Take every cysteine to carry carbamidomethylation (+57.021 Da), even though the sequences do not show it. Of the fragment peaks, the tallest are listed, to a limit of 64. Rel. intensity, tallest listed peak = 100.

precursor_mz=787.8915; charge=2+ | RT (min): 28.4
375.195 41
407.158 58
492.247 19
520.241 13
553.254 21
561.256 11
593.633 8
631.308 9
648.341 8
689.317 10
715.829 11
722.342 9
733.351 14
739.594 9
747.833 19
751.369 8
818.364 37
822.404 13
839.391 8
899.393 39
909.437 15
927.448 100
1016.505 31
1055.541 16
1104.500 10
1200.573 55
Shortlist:
1. YENLKPPSSPSPTAS, 90%
Chemical formula: C69H107N17O25; Error: +3.8 ppm; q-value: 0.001; Order not fixed by the main ion series: Y1-N3, P10-S11, P12-S15
Fragment assignments:
407.158 b3
492.247 a4
520.241 b4
631.308 b5-17
648.341 b5
733.351 y8
909.437 y10-18
927.448 y10
1016.505 b9
1055.541 y11
1200.573 b11

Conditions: The specimen is from Arabidopsis thaliana. Sample conditions: strain: Col-0; time: 2.5 weeks growth; medium: soil, 16 hour photoperiod. The proteins were cleaved with trypsin. The experiment used Q Exactive as its mass spectrometer.